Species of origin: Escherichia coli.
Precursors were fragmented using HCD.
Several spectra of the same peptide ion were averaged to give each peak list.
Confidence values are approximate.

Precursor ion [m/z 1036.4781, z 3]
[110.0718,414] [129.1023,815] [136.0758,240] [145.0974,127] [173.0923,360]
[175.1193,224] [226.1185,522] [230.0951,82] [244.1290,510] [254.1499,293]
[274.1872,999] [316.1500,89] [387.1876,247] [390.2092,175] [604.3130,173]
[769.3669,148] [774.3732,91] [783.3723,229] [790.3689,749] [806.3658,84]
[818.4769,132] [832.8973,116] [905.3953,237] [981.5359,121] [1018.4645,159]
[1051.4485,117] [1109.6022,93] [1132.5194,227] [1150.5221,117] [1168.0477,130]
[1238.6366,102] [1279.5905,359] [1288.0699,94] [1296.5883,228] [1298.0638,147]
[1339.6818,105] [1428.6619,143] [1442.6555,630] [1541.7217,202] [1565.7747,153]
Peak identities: y1+ (175.12) | y2+ (274.19) | y7+ (790.37) | y8+ (905.40) | y10+ (1132.52) | y11+ (1279.59) | y12+ (1442.66) | y13+ (1541.72) | b2+ (173.09) | b4+ (387.19) | y22-H2O++ (1288.07) | b3-H2O+ (254.15) | b20-H2O++ (1150.52) | a2+ (145.10) | internal-DK (244.13) | internal-TVD (316.15) | immonium H (110.07) | immonium Y (136.08)
Hits: {"ATVDKPC(+57.02)PVNMTN(+0.98)HVYFNLDGEQSDVR": "50%", "ATVDKPC(+57.02)PVN(+0.98)MTNHVYFNLDGEQSDVR": "40%"}
Too few site-determining ions to place the modification firmly.
Protein: Aldose 1-epimerase (galM, P0A9C3)
Position in protein: 162-188